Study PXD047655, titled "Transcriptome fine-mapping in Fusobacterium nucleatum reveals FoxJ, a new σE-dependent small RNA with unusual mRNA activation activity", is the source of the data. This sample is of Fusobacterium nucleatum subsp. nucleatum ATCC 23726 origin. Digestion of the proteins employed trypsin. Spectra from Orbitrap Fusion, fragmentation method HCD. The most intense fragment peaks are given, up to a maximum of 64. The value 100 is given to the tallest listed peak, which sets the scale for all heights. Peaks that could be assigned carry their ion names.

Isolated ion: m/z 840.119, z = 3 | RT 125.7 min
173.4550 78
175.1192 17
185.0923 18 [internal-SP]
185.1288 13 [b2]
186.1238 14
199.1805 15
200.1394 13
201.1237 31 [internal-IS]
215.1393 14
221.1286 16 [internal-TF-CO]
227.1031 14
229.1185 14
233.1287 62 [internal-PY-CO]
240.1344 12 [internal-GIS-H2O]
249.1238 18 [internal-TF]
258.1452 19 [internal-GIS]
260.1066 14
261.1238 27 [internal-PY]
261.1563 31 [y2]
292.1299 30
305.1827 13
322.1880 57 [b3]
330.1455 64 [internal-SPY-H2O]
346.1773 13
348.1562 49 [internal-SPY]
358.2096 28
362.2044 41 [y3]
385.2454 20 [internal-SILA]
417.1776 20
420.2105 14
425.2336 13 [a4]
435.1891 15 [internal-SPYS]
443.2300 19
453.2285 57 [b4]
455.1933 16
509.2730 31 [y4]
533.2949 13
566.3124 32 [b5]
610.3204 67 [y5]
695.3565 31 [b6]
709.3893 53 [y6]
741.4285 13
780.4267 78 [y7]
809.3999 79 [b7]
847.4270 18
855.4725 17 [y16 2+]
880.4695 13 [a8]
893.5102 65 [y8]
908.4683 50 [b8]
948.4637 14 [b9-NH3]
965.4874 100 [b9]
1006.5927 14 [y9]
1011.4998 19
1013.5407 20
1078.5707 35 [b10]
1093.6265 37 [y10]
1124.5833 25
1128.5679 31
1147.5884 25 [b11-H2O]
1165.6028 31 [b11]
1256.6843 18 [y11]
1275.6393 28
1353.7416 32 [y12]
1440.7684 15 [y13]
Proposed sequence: IAHMIENVGISPYSILAVTFTNK
Probability correct: 99%
Molecular formula: C115H184N28O33S
Share of listed intensity explained: 73%
Protein: DNA 3'-5' helicase (pcrA, D5RAK1)
Location: 44-66
Taxon: Fusobacterium nucleatum
Neutral mass: 2517.335 Da
Residues whose order the peaks leave open: I1-A2, N22-K23